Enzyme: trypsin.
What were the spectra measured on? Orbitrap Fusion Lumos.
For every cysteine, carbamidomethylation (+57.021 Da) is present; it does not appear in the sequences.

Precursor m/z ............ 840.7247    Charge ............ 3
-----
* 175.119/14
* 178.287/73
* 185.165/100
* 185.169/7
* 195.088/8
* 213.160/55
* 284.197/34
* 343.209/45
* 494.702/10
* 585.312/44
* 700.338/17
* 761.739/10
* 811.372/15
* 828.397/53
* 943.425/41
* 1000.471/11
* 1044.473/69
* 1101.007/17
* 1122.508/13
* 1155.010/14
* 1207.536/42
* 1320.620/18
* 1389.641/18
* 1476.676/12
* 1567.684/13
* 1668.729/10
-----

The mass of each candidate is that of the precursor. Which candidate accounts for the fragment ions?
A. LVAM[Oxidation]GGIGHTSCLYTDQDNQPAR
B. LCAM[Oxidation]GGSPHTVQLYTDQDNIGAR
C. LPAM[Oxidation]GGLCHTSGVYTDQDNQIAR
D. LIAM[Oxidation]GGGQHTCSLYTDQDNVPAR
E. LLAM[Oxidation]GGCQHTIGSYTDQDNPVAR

Best fit: A
Count of matched b and y ions: 13 for A, 1 for B, 1 for C, 2 for D and 1 for E.

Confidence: 0.99
Peak labels:
185.165 a(2)
1044.473 y(9)
213.160 b(2)
828.397 y(7)
343.209 y(3)
585.312 y(5)
1207.536 y(10)
943.425 y(8)
284.197 b(3)
1320.620 y(11)
700.338 y(6)
811.372 y(7)-NH3
175.119 y(1)
1567.684 y(13)
1668.729 y(14)
195.088 int(GH)